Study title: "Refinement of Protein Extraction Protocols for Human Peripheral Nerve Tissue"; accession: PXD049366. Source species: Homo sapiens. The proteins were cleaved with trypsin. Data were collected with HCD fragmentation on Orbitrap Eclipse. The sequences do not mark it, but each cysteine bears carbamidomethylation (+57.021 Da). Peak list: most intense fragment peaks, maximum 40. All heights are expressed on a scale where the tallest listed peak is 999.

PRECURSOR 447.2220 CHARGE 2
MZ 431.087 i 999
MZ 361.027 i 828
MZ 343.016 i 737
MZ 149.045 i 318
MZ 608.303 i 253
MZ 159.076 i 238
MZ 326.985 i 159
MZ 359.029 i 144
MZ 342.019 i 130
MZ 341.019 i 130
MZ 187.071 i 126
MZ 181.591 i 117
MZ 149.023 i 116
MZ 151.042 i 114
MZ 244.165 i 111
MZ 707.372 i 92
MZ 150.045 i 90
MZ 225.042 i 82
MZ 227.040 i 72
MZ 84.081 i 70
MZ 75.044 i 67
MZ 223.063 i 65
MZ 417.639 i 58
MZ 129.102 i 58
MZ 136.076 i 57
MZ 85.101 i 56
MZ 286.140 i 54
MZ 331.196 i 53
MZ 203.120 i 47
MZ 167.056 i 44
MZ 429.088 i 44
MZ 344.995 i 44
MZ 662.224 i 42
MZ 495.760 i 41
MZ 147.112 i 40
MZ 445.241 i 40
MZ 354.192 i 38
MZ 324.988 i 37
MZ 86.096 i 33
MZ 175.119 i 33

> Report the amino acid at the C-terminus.
The residue is lysine (K).

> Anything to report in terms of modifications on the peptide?
Modifications to report: none.

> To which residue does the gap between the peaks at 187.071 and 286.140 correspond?
That is a gap of 99.069, so it matches valine (V) (residue mass 99.068).

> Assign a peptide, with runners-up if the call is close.
DAVYNSPK, very high, 99%

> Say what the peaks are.
y5	608.303
a2	159.076
b2	187.071
y2	244.165
y6	707.372
immonium K-NH3	84.081
y1-H2O	129.102
immonium Y	136.076
b3	286.140
y3	331.196
y1	147.112
y4	445.241
y6 2+	354.192

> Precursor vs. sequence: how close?
The computed m/z is 447.2218; the error is therefore +0.4 ppm.

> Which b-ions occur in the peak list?
b2 and b3.